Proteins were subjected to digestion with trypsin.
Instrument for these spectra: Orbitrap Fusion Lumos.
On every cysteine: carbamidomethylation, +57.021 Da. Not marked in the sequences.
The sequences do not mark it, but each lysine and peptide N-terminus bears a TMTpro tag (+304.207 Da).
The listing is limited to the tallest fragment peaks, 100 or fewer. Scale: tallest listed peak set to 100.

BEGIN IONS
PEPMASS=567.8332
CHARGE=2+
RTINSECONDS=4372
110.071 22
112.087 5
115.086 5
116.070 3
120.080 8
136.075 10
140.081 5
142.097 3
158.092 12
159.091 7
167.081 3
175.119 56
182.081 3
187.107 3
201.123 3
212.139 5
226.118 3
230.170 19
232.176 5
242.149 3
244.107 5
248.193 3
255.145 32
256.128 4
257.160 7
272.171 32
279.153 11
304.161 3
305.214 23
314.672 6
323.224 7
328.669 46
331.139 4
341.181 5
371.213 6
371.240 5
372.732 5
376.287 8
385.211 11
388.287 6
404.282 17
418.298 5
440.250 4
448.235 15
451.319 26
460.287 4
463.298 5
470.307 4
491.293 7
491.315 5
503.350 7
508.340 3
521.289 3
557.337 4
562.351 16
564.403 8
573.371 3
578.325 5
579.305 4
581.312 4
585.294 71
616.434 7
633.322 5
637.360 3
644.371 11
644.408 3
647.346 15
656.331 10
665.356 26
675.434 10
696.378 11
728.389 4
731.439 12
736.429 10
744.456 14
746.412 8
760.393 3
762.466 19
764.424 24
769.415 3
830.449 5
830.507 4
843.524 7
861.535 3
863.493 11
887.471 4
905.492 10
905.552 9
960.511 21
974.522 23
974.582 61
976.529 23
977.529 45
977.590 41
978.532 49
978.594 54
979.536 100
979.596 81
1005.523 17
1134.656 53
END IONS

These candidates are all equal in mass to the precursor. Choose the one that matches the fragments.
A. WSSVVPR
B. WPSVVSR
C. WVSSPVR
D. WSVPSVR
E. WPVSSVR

Candidate A, WSSVVPR.

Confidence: 99%
Assignments:
112.09 imm(R-NH3)
158.09 y1-NH3
159.09 imm(W)
175.12 y1
255.15 y2-NH3
272.17 y2
305.21 intact tag
371.24 y3
463.30 a1
470.31 y4
491.29 b1
557.34 y5
578.33 b2
637.36 a3
644.37 y6
647.35 b3-H2O
665.36 b3
736.43 a4
746.41 b4-H2O
764.42 b4
863.49 b5
1134.66 precursor